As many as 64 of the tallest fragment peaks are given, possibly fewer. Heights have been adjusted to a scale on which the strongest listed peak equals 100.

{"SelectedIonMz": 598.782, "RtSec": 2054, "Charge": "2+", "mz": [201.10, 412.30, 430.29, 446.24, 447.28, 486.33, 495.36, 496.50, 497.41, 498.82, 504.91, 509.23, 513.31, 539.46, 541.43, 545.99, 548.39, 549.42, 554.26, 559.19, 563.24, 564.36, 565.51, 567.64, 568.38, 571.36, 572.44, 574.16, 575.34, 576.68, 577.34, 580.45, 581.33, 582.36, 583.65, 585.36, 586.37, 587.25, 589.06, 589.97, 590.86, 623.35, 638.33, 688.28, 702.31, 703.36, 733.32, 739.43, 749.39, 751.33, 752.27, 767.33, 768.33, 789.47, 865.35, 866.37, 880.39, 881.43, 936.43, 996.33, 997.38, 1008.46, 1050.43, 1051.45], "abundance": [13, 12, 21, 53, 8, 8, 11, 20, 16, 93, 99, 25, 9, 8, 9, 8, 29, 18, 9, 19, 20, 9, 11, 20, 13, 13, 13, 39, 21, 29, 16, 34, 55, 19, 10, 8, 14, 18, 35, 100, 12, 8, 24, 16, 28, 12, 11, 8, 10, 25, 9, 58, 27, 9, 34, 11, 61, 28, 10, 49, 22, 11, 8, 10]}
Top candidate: TVMYQQPC(+71.04)R (confidence 0.70)
Measured neutral mass: 1195.549 Da
Peaks accounted for:
  446.24 y3
  574.16 y4
  702.31 y5
  865.35 y6
  996.33 y7
  498.82 y7^2
  548.39 y8^2
  201.10 b2
  623.35 b5
  751.33 b6
  733.32 b6-18
  589.97 parent-18^2
  447.28 y3+i
  703.36 y5+i
  752.27 b6+i
  866.37 y6+i
  997.38 y7+i

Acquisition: The specimen is from Magallana gigas. Recorded for this sample: material: gill mitochondria; extract: phosphoprotein-enriched mitochondrial proteins. enzyme=trypsin. Fragmentation mode: CID. MS2 resolution: low (0.5 m/z tolerance).